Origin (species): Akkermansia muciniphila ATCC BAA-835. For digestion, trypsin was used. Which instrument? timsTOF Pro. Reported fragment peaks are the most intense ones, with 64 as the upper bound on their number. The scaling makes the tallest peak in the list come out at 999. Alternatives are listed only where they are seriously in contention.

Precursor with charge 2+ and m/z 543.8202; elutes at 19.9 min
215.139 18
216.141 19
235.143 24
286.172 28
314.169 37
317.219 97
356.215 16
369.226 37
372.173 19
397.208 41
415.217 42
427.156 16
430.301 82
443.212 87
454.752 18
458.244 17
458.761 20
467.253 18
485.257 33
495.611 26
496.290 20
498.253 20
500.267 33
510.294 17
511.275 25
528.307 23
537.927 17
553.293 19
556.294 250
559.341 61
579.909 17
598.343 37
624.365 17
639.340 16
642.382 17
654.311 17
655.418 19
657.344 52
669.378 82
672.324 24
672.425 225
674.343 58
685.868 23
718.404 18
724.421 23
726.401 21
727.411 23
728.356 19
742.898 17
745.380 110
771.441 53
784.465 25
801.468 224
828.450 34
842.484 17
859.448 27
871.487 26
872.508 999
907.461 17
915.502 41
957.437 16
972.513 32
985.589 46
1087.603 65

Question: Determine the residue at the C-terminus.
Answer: K, that is, lysine.

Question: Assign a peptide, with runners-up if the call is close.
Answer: TIAELELLGK
Conf.: 99%

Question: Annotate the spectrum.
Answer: 317.22 (y3 +LGK) | 430.30 (y4 +L) | 559.34 (y5 +E) | 672.43 (y6 +L) | 801.47 (y7 +E) | 872.51 (y8 +A) | 985.59 (y9 +I) | 215.14 (b2 +TI) | 286.17 (b3 +A) | 415.22 (b4 +E) | 528.31 (b5 +L) | 657.34 (b6 +E) | 397.21 (b4-H2O) | 510.29 (b5-H2O) | 639.34 (b6-H2O) | 314.17 (int. IAE) | 356.22 (int. LEL) | 372.17 (int. ELE) | 443.21 (int. AELE) | 485.26 (int. ELEL)

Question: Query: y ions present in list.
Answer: y3, y4, y5, y6, y7, y8 and y9.

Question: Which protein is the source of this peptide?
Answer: ABC transporter related (Amuc_0361, B2UMZ4), residues 1087 to 1096.

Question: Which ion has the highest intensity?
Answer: m/z 872.508: y8, the last 8 residues (AELELLGK), charge 1+.